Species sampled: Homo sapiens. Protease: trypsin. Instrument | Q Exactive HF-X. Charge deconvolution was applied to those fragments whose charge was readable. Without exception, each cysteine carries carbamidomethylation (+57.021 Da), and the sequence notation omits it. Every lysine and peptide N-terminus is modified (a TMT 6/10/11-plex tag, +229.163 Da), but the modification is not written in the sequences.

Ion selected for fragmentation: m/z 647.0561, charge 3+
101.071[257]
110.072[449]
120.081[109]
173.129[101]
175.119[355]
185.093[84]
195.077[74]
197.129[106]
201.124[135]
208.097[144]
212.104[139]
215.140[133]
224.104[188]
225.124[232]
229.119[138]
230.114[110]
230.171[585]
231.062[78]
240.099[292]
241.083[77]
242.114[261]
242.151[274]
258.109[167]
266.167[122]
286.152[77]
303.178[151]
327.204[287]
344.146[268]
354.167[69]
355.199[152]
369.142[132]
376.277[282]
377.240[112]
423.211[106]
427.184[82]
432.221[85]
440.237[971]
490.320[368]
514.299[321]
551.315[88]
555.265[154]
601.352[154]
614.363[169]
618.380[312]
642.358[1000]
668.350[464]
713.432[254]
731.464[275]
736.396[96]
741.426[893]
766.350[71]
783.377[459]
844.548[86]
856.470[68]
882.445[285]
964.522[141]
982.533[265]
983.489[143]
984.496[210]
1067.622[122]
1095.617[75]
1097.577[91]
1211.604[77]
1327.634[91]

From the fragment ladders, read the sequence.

Precursor neutral mass is 1938.146 Da (m/z 647.0561, charge state 3+).

y series, read from the C-terminus, starting from water plus a proton (19.018):
y1 376.277: +357.259 = K(+229.16)
y2 490.320: +114.043 = N
y3 618.380: +128.060 = Q
y4 731.464: +113.084 = L/I
y5 844.548: +113.084 = L/I
Delta (MH+ - last y): 1094.61 = unidentified residues

b series, read from the N-terminus, starting from a proton (1.007):
b1 377.240: +376.233 = F with the terminal +229.16
b2 514.299: +137.059 = H
b3 642.358: +128.059 = Q
b4 741.426: +99.068 = V
b? 982.533: +241.107 = unidentified residues
b? 1095.617: +113.084 = L/I

The steps fix FHQV(241.107 Da)LLLQNK, where a mass stands for residues that they leave open. Leu and Ile weigh the same, so both are written L.

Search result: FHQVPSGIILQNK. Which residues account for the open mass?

PSG accounts for the 241.107 gap (calc. 241.106).
Calculated mass 1938.146 Da; observed 1938.146 Da.

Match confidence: 99%
Fragment matches:
- imm(Q), 101.071
- imm(H), 110.072
- imm(F), 120.081
- internal-PSG-H2O, 224.104
- tag ion, 230.171
- internal-PSG, 242.114
- internal-PSGI, 355.199
- y1, 376.277
- b1, 377.240
- y2, 490.320
- b2, 514.299
- y3-NH3, 601.352
- a3, 614.363
- y3, 618.380
- b3, 642.358
- y11++, 713.432
- y4, 731.464
- b4, 741.426
- y5, 844.548
- b7-H2O, 964.522
- b7, 982.533
- a8, 1067.622
- b8, 1095.617